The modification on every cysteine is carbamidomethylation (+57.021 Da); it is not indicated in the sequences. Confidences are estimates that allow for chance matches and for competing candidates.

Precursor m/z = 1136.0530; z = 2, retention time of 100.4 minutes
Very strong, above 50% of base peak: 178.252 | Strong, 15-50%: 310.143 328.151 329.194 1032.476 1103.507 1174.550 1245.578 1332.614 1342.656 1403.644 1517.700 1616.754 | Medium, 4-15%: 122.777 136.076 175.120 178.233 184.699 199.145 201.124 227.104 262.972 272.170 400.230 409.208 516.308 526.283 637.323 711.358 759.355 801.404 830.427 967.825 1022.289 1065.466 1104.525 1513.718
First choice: DIPETVVNASAAAACAGAAMAPGR (0.99)
Chemical formula: C93H155N29O33S2 | Calculated mass: 2270.0784 Da | Share of listed intensity explained: 56% | Order taken from the database: D1-V6, A14-C15, A16-M20, P22-G23
Annotated peaks: 175.12 = y1 | 199.15 = int VV | 201.12 = a2 | 227.10 = int PE | 310.14 = int PET-H2O | 328.15 = int PET | 329.19 = y3 | 400.23 = y4 | 637.32 = b6-H2O | 759.36 = y17++ | 801.40 = y9 | 1032.48 = y11 | 1103.51 = y12 | 1174.55 = y13 | 1245.58 = y14 | 1332.61 = y15 | 1403.64 = y16 | 1517.70 = y17 | 1616.75 = y18

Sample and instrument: Organism: Moorella thermoacetica ATCC 39073. Sample conditions: strain: ATCC 39073. Protease used: trypsin. The fragmentation method was HCD, and the measurements were made on Orbitrap Fusion Lumos.